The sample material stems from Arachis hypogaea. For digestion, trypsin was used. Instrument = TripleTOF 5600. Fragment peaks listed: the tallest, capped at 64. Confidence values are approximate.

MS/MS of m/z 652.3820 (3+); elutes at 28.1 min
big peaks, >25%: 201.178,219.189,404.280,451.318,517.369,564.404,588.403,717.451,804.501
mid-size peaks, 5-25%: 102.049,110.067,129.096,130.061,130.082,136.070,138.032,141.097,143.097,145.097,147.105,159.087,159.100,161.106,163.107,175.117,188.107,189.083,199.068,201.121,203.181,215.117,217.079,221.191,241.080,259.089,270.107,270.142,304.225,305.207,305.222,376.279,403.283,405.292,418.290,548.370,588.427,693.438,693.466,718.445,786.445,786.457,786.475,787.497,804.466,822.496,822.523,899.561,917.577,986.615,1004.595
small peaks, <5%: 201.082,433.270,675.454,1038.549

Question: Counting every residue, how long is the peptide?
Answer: 12 residues long.

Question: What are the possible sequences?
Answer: [iTRAQ8plex]-VIAESLSEEEIK[iTRAQ8plex], secure, 99%

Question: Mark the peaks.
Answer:
376.279 → a1
404.280 → b1
451.318 → y1
517.369 → b2
564.404 → y2
588.403 → b3
693.438 → y3
717.451 → b4
786.475 → b5-H2O
804.466 → b5
822.496 → y4
899.561 → b6-H2O
917.577 → b6
1004.595 → b7
1038.549 → y6